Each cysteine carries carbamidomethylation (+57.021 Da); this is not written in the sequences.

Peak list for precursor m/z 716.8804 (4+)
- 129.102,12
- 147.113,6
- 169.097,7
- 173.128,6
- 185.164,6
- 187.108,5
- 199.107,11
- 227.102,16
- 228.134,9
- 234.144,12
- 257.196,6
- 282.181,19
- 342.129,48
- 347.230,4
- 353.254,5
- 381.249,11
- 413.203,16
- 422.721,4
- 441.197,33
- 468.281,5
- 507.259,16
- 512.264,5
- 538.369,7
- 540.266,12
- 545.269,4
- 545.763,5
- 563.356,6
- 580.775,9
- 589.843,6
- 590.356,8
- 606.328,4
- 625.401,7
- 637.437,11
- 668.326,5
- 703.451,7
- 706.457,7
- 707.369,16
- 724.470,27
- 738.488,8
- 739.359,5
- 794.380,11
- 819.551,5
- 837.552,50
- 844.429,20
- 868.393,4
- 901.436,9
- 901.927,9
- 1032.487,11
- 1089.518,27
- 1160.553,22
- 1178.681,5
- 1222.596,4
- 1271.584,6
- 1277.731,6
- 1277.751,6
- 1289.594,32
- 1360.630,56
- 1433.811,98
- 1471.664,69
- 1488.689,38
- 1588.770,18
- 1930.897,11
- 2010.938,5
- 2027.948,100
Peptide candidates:
1) KKPALVSIPEDVVQAEAGGMHTVCLSK - 99%
Elemental formula: C124H210N34O39S2 | Calculated monoisotopic mass: 2863.4936 Da | Share of listed intensity explained: 78% | Cleavages seen: 22 of 26 | Precursor neutral mass: 2863.492 Da | Residues the ladder does not order: P3-L5, G19-M20
Ions assigned:
2027.948 y_19
1471.664 y_14-NH3
1360.630 y_13
837.552 b_8
342.129 internal-PED
1488.689 y_14
441.197 internal-PEDV
1289.594 y_12
1089.518 y_10
724.470 b_7
1160.553 y_11
844.429 y_7
282.181 internal-PAL
707.369 y_6
227.102 internal-PE
507.259 y_4
129.102 b_2(2+)
540.266 internal-PEDVV
234.144 y_2
381.249 internal-PALV
637.437 b_6
1930.897 y_18
199.107 internal-PE-CO
1032.487 y_9
794.380 y_15(2+)
901.436 y_17(2+)
228.134 internal-VQ
580.775 y_11(2+)
706.457 b_7-H2O
538.369 b_5
169.097 internal-PA
589.843 b_11(2+)
257.196 b_2
1271.584 y_12-H2O
147.113 y_1
1277.751 b_12
1178.681 b_11
819.551 b_8-H2O
2010.938 y_19-NH3
187.108 internal-VS
468.281 internal-PALVS
668.326 internal-PEDVVQ
545.269 y_10(2+)
422.721 y_7(2+)
606.328 y_5
347.230 y_3

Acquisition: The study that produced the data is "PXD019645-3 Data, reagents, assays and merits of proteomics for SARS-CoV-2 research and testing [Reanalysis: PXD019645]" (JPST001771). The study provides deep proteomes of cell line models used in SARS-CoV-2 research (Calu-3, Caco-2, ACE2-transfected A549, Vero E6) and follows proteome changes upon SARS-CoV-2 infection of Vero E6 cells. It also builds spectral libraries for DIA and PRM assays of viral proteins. Experimental condition: material: cells. The digest was prepared with trypsin. The peptides were measured on Orbitrap Fusion Lumos.